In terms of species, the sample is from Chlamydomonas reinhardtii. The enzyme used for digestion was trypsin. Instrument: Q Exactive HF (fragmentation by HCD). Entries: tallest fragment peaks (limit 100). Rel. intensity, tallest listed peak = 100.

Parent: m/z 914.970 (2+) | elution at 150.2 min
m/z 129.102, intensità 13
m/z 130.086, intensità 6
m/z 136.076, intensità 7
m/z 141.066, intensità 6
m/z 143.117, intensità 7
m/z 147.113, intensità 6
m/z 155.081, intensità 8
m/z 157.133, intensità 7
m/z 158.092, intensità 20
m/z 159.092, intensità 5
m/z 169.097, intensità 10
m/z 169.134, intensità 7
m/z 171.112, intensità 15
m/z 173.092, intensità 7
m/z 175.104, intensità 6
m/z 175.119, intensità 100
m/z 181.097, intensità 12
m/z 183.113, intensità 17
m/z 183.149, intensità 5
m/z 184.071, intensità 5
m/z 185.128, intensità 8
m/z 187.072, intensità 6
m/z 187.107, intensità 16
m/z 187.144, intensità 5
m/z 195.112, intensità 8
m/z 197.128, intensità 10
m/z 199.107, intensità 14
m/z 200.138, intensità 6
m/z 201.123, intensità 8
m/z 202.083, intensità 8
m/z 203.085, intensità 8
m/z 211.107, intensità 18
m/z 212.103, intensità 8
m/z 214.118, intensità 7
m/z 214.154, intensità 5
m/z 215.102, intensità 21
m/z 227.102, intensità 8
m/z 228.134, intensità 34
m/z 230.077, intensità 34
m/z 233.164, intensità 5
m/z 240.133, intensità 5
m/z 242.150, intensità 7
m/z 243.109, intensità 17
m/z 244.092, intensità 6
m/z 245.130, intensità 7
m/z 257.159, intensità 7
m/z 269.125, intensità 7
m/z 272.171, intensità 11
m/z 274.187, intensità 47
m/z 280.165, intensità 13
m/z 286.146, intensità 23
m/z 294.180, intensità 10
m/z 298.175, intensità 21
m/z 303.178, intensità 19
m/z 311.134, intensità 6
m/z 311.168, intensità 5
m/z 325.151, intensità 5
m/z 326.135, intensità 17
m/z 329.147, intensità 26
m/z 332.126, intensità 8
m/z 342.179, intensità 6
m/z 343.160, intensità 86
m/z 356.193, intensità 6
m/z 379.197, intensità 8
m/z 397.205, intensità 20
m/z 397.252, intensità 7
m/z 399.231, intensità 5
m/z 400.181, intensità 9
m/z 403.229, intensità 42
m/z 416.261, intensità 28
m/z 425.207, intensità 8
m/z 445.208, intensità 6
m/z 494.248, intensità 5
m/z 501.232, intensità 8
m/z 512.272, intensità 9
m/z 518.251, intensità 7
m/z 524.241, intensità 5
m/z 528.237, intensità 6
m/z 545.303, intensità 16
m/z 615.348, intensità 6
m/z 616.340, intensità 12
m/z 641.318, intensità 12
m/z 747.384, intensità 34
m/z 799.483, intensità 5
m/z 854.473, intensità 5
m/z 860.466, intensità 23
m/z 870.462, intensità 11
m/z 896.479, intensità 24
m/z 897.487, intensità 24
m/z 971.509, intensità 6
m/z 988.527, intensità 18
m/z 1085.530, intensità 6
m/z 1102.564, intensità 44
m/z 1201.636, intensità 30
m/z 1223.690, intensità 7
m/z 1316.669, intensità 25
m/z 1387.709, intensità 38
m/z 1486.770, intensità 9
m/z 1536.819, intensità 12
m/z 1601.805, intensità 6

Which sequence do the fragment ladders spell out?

The neutral mass of the precursor (m/z 914.970, 2+) is 1827.925 Da.

y series, reading in from the C-terminus, initial value water plus a proton (19.018):
y1 175.119: +156.101 = R
y2 303.178: +128.059 = Q
y3 416.261: +113.083 = L/I
y4 545.303: +129.042 = E
y5 616.340: +71.037 = A
y6 747.384: +131.044 = M
y7 860.466: +113.082 = L/I
y8 988.527: +128.061 = Q
y9 1102.564: +114.037 = N
y10 1201.636: +99.072 = V
y11 1316.669: +115.033 = D
y12 1387.709: +71.040 = A
y13 1486.770: +99.061 = V
y14 1601.805: +115.035 = D
Remaining mass between the last y ion and MH+: 227.13 = a gap (could be A + R, or L/I + N, or Q + V, in either order)

Series: b; read from: N-terminus; start: a proton (1.007):
b2 228.134: +227.127 = a gap (could be A + R, or L/I + N, or Q + V, in either order)
b3 343.160: +115.026 = D

What the steps support is [227.127 Da]DVADVNQLMAELQR; they leave the rest open. L = Leu or Ile.

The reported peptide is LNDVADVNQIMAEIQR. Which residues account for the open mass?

- LN: calculated 227.127, observed 227.127
Total: 1827.915 Da calculated, 1827.925 Da from the precursor.

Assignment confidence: 99%
Assignments:
175.119: y1+
303.178: y2+
416.261: y3+
545.303: y4+
616.340: y5+
747.384: y6+
860.466: y7+
988.527: y8+
1102.564: y9+
1201.636: y10+
1316.669: y11+
1387.709: y12+
1486.770: y13+
1601.805: y14+
228.134: b2+
343.160: b3+
158.092: y1-NH3+
286.146: y2-NH3+
399.231: y3-NH3+
971.509: y8-NH3+
1085.530: y9-NH3+
211.107: b2-NH3+
325.151: b3-H2O+
326.135: b3-NH3+
425.207: b4-NH3+
200.138: a2+
143.117: internal VA-CO
171.112: internal VA
187.072: internal AD
187.107: internal DV-CO
202.083: internal ND-CO
203.085: internal MA
214.118: internal VN
214.154: internal QI-CO
215.102: internal DV
230.077: internal ND
242.150: internal QI
243.109: internal NQ
245.130: internal IM
329.147: internal NDV
332.126: internal MAE
342.179: internal VNQ
356.193: internal NQI
400.181: internal NDVA